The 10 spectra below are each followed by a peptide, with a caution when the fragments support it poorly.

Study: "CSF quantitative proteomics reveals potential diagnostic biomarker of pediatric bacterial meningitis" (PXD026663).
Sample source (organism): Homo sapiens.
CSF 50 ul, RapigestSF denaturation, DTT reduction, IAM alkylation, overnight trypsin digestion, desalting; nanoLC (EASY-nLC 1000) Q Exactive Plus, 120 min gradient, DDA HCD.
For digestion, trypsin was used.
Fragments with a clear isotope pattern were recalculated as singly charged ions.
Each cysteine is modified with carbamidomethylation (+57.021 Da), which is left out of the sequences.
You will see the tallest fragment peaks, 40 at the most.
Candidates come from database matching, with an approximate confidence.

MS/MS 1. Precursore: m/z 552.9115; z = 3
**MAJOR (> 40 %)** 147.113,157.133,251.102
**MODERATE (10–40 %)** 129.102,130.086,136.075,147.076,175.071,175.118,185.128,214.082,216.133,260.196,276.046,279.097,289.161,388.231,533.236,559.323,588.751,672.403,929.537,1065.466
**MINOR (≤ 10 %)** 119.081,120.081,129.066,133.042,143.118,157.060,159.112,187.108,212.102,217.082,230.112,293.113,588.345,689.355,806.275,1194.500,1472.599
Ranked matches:
- ALDYESCEHYELK (confidence 0.99)
Calculated monoisotopic mass: 1655.7137 Da
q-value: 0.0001
Neutral mass: 1655.713 Da
Peak labels:
129.102 y1-H2O
130.086 y1-NH3
133.042 Imm-C(cam)
136.075 Imm-Y
147.113 y1
157.133 a2
185.128 b2
217.082 internal-ES
251.102 internal-DY-CO
260.196 y2
279.097 internal-DY
293.113 internal-YE
533.236 y8++
588.751 y9-H2O++
689.355 y5
1065.466 y8
1194.500 y9
1472.599 y11

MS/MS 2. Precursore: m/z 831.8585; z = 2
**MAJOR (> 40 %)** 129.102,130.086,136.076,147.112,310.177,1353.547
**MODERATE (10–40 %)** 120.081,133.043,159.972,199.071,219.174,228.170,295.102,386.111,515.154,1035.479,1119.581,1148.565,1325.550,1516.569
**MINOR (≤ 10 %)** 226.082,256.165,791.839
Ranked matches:
- M[Oxidation]DTCSSNLNNSIYK (confidence 0.60)
Neutral mass: 1661.702 Da
Peak labels:
129.102 y1-H2O
130.086 y1-NH3
133.043 Imm-C(cam)
136.076 Imm-Y
147.112 y1
199.071 b2-CH4SO
310.177 y2
1325.550 a12
1353.547 b12

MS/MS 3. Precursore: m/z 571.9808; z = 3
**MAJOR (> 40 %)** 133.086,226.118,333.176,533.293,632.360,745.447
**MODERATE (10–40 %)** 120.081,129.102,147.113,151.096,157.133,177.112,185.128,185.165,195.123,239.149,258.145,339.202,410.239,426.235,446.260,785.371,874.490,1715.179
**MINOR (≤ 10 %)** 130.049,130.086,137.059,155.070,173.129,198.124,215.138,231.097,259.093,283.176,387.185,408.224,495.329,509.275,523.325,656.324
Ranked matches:
- IAPQLSTEELVSLGEK (confidence 0.99)
Calculated monoisotopic mass: 1712.9196 Da
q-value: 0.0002
Neutral mass: 1712.921 Da
Peak labels:
129.102 y1-H2O
130.086 y1-NH3
147.113 y1
157.133 a2
185.128 b2
198.124 internal-PQ-CO
226.118 internal-PQ
231.097 internal-TE
258.145 y2-H2O
259.093 internal-EE
333.176 y3
339.202 internal-PQL
387.185 internal-SLGE
410.239 b4
426.235 internal-PQLS
446.260 y4
495.329 a5
523.325 b5
533.293 y5
632.360 y6
656.324 internal-PQLSTE
745.447 y7
874.490 y8

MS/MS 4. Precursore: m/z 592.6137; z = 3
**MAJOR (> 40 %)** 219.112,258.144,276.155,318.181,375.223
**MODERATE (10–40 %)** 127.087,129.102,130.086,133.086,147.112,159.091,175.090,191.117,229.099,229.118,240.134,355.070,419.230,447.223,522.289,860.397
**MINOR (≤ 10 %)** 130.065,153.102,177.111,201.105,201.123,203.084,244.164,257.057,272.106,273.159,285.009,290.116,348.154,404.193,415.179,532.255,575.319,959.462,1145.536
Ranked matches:
- AMSIPMWVDNVQCPK (confidence 0.99)
Calculated monoisotopic mass: 1774.8205 Da
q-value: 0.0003
Neutral mass: 1774.819 Da
Peak labels:
129.102 y1-H2O
130.086 y1-NH3
147.112 y1
159.091 Imm-W
175.090 a2
203.084 b2
244.164 y2
272.106 b3-H2O
290.116 b3
404.193 y3
532.255 y4
860.397 y7
959.462 y8
1145.536 y9

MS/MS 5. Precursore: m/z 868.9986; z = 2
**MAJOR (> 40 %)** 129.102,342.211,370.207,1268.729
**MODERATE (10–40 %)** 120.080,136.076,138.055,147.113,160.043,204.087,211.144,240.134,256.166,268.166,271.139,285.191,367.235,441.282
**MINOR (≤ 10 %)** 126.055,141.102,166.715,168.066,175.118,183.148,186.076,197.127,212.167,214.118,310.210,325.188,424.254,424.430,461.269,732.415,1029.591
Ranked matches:
- VGGVGVPAAPSITAVTVNK (confidence 0.90)
Calculated monoisotopic mass: 1735.9832 Da
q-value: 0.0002
Neutral mass: 1735.983 Da
Peak labels:
129.102 a2
147.113 y1
214.118 b3
240.134 internal-PAA
256.166 internal-VGV
268.166 internal-VPA
271.139 internal-GGVG
325.188 internal-GVPA
342.211 y3-H2O
370.207 b5
461.269 y4
732.415 y7
1029.591 y10
1268.729 y13

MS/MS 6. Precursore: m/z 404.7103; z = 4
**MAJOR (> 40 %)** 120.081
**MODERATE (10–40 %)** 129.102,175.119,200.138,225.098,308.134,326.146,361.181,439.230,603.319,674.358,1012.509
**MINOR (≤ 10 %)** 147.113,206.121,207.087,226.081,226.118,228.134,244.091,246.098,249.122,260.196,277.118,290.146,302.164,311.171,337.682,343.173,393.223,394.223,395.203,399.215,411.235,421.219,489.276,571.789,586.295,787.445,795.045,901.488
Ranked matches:
- HSTIFENLANKADR (confidence 0.99)
Calculated monoisotopic mass: 1614.8114 Da
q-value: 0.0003
Neutral mass: 1614.812 Da
Peak labels:
120.081 Imm-F
175.119 y1
200.138 internal-KA
207.087 b2-H2O
225.098 b2
226.081 internal-EN-H2O
228.134 internal-NL
244.091 internal-EN
249.122 internal-FE-CO
277.118 internal-FE
290.146 y2
302.164 y5++
308.134 b3-H2O
326.146 b3
337.682 y6++
343.173 y3-H2O
361.181 y3
394.223 y7++
411.235 a4
421.219 b4-H2O
439.230 b4
489.276 y4
586.295 b5
603.319 y5
674.358 y6
787.445 y7
901.488 y8
1012.509 y9-H2O

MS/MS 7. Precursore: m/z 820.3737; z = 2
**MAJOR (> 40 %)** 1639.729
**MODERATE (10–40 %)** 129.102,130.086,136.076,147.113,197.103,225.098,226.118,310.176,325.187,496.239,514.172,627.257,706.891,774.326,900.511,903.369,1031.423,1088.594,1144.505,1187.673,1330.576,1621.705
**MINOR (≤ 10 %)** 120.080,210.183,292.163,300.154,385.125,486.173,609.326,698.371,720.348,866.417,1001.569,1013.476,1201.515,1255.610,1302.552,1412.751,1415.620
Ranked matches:
- EETTSHLRSCEYK (confidence 0.90)
Calculated monoisotopic mass: 1638.7308 Da
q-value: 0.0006
Neutral mass: 1638.733 Da
Peak labels:
129.102 y1-H2O
130.086 y1-NH3
136.076 Imm-Y
147.113 y1
292.163 y2-H2O
310.176 y2
1201.515 b10
1330.576 b11
1639.729 parent

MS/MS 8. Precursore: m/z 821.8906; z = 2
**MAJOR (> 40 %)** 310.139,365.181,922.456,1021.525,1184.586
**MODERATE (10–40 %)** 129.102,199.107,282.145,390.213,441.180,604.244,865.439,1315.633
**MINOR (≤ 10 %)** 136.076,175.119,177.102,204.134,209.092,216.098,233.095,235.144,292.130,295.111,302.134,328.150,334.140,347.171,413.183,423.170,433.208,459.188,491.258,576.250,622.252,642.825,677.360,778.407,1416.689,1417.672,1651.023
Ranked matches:
- EPTMYVGSTSVQTSR (confidence 0.99)
Calculated monoisotopic mass: 1641.7668 Da
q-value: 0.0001
Neutral mass: 1641.767 Da
Peak labels:
136.076 Imm-Y
175.119 y1
199.107 a2
209.092 b2-H2O
233.095 internal-TM
295.111 internal-MY
310.139 b3-H2O
328.150 b3
441.180 b4-H2O
459.188 b4
491.258 y4
604.244 b5-H2O
622.252 b5
677.360 y6
778.407 y7
865.439 y8
922.456 y9
1021.525 y10
1184.586 y11
1315.633 y12
1416.689 y13

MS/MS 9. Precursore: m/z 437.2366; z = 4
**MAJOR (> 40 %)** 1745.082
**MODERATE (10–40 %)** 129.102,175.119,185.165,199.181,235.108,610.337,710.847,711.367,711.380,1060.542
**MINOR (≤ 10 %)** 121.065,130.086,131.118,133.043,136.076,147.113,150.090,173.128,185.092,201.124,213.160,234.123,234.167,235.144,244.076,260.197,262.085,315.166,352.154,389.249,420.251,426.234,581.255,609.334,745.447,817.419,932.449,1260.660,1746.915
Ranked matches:
- VLICTVKDEGSFHLK (confidence 0.99)
Calculated monoisotopic mass: 1744.9182 Da
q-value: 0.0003
Neutral mass: 1744.917 Da
Peak labels:
129.102 y1-H2O
130.086 y1-NH3
133.043 Imm-C(cam)
147.113 y1
185.165 a2
213.160 b2
260.197 y2
710.847 y12++
817.419 y7
932.449 y8
1060.542 y9
1260.660 y11

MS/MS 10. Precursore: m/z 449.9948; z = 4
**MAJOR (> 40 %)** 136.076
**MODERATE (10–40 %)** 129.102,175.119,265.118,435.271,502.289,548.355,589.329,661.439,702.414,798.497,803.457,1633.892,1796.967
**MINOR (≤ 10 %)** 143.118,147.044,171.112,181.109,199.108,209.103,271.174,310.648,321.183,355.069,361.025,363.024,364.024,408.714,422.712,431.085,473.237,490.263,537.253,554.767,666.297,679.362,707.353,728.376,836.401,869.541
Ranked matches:
- YEGGREHVAHLLFLR (confidence 0.99)
Calculated monoisotopic mass: 1795.9482 Da
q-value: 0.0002
Neutral mass: 1795.950 Da
Peak labels:
136.076 Imm-Y
143.118 internal-VA-CO
171.112 internal-VA
175.119 y1
181.109 internal-AH-CO
209.103 internal-AH
265.118 a2
271.174 y2-NH3
435.271 y3
502.289 y13+++
548.355 y4
661.439 y5
798.497 y6
869.541 y7
1633.892 y14
1796.967 parent